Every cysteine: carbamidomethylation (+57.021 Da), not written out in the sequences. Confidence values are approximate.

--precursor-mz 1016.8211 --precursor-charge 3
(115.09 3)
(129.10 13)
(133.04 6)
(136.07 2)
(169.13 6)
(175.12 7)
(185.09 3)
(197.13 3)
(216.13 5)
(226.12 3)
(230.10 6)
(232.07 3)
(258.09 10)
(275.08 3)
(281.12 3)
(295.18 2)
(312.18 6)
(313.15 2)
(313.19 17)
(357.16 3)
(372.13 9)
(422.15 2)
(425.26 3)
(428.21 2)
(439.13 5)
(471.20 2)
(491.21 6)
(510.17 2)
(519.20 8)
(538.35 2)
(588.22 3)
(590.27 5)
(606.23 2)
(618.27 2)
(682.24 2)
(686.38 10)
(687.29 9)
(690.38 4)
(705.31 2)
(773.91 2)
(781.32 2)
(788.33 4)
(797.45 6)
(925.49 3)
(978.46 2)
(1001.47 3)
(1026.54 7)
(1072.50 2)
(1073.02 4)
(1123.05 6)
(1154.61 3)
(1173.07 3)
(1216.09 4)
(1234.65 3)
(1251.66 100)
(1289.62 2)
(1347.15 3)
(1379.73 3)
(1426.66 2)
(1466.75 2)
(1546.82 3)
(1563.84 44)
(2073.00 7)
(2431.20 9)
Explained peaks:
m/z 175.12: y1 +R
m/z 312.18: y2 +H
m/z 425.26: y3 +I
m/z 538.35: y4 +L
m/z 797.45: y6 +MQ
m/z 925.49: y7 +Q
m/z 1026.54: y8 +T
m/z 1154.61: y9 +Q
m/z 1251.66: y10 +P
m/z 1379.73: y11 +K
m/z 690.38: y11^2
m/z 1563.84: y13 +PS
m/z 1001.47: y16^2 +CYD
m/z 2073.00: y17 +A
m/z 1072.50: y18^2 +A
m/z 1123.05: y19^2 +T
m/z 2431.20: y21 +SV
m/z 1216.09: y21^2
m/z 1289.62: y22^2 +F
m/z 1426.66: y24^2 +CN
m/z 197.13: b2 +VP
m/z 357.16: b3 +C
m/z 471.20: b4 +N
m/z 618.27: b5 +F
m/z 705.31: b6 +S
m/z 1234.65: y10-17
m/z 1546.82: y13-17
m/z 773.91: y13-17^2
m/z 687.29: b6-18
m/z 169.13: a2
m/z 185.09: internal-PS
m/z 216.13: internal-SK
m/z 226.12: internal-PQ
m/z 230.10: internal-PC-28
m/z 232.07: internal-AC
m/z 258.09: internal-PC
m/z 275.08: internal-CN
m/z 295.18: internal-PSK-18
m/z 313.19: internal-PSK
m/z 372.13: internal-PCN
m/z 422.15: internal-CNF
m/z 428.21: internal-DPSK
m/z 439.13: internal-CYD
m/z 510.17: internal-ACYD
m/z 519.20: internal-PCNF
m/z 606.23: internal-PCNFS
m/z 133.04: imm(C(cam))
m/z 136.07: imm(Y)
Likeliest peptide: VPCNFSVTAACYDPSKPQTQMQLIHR
Confidence in the match: 0.99
Modifications: only the fixed ones; Molecular formula: C131H206N38O40S3; Explained intensity: 84%; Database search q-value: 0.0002; Precursor neutral mass: 3047.441 Da

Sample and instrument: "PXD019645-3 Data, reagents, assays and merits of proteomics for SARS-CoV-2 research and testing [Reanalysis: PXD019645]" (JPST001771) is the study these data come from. The sample: material: cells. The peptides result from digestion with trypsin. The mass spectrometer used for acquisition was Orbitrap Fusion Lumos.